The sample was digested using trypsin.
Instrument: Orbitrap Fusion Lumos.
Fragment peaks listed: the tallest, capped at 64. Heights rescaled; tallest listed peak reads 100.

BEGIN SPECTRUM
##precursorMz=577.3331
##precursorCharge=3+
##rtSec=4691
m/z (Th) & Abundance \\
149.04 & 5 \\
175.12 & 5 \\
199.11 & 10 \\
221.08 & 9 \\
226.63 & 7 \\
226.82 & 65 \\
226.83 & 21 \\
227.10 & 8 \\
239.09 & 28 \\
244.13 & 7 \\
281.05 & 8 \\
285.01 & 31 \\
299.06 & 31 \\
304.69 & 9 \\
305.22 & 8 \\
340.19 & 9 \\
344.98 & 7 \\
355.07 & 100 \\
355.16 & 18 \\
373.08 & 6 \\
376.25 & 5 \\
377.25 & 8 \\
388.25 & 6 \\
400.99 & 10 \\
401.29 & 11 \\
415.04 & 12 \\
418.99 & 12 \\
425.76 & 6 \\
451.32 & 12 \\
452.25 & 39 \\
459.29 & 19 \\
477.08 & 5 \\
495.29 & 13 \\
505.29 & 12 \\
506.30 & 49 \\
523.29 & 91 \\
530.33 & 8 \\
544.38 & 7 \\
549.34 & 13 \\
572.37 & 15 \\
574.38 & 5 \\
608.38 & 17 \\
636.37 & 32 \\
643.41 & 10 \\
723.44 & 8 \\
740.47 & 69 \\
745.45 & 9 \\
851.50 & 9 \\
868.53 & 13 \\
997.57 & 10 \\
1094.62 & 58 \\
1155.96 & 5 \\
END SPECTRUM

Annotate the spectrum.
175.12 is y1+, 401.29 is y3+, 530.33 is y4+, 643.41 is y5+, 740.47 is y6+, 868.53 is y7+, 997.57 is y8+, 1094.62 is y9+, 452.25 is b1+, 523.29 is b2+, 636.37 is b3+, 723.44 is y6-NH3+, 851.50 is y7-NH3+, 425.76 is y7-H2O++, 459.29 is b2-CH4SO+, 572.37 is b3-CH4SO+, 495.29 is a2+, 608.38 is a3+, 199.11 is internal PE-CO, 227.10 is internal PE, 340.19 is internal IPE, 355.16 is internal PEQ, 305.22 is intact tag

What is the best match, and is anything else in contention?
1. (tmtpro)-M(ox)AIPEQPLEILR (99%)

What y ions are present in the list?
y1, y3, y4, y5, y6, y7, y8 and y9.

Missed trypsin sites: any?
No.